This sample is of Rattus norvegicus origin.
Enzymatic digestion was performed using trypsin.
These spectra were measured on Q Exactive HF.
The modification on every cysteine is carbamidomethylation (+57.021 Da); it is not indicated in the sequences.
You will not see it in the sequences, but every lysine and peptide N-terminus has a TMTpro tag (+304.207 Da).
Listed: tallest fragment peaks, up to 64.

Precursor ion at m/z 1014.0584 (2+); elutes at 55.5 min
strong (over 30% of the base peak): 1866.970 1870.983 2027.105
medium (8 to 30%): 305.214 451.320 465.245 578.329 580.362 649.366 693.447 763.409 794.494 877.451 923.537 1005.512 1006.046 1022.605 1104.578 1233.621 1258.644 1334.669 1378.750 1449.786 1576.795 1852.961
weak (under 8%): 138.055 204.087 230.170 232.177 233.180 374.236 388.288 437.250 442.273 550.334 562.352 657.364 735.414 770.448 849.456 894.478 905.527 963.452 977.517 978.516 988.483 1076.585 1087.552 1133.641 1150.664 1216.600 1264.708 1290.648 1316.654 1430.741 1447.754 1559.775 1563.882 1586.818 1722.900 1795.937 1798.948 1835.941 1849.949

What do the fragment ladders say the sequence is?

For precursor m/z 1014.0584 and charge 2+: neutral mass 2026.102 Da.

The y ions, taken from the C-terminus, build up from water plus a proton (19.018):
y1 451.320: +432.302 = K(+304.21)
y2 580.362: +129.042 = E
y3 693.447: +113.085 = L/I
y4 794.494: +101.047 = T
y5 923.537: +129.043 = E
y6 1022.605: +99.068 = V
y7 1150.664: +128.059 = Q
y8 1264.708: +114.044 = N
y9 1378.750: +114.042 = N
y10 1449.786: +71.036 = A
Last y -> MH+ (whole peptide): 577.32 = a gap consistent with C(+57.02) + L/I, or S + W, after taking off the terminal +304.21

Start at 1.007 (a proton) and follow the b series from the N-terminus:
b1 465.245: +464.238 = C(+57.02) with the terminal +304.21
b2 578.329: +113.084 = L/I
b3 649.366: +71.037 = A
b4 763.409: +114.043 = N
b5 877.451: +114.042 = N
b6 1005.512: +128.061 = Q
b7 1104.578: +99.066 = V
b8 1233.621: +129.043 = E
b9 1334.669: +101.048 = T
b10 1447.754: +113.085 = L/I
b11 1576.795: +129.041 = E
MH+ - H2O - last b ion: 432.30 = K(+304.21)

Matched peptide: CIANNQVETLEK. Calculated mass: 2026.101 Da. The steps do not tell L from I, so the letters chosen there are not shown by the ladders.

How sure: high
Interpreted peaks: {"305.214": "intact tag", "437.250": "a1", "451.320": "y1", "465.245": "b1", "550.334": "a2", "562.352": "y2-H2O", "578.329": "b2", "580.362": "y2", "649.366": "b3", "693.447": "y3", "735.414": "a4", "763.409": "b4", "794.494": "y4", "849.456": "a5", "877.451": "b5", "905.527": "y5-H2O", "923.537": "y5", "977.517": "a6", "988.483": "b6-NH3", "1005.512": "b6", "1022.605": "y6", "1076.585": "a7", "1087.552": "b7-NH3", "1104.578": "b7", "1133.641": "y7-NH3", "1150.664": "y7", "1216.600": "b8-NH3", "1233.621": "b8", "1264.708": "y8", "1316.654": "b9-H2O", "1334.669": "b9", "1378.750": "y9", "1447.754": "b10", "1449.786": "y10", "1559.775": "b11-NH3", "1576.795": "b11", "2027.105": "parent"}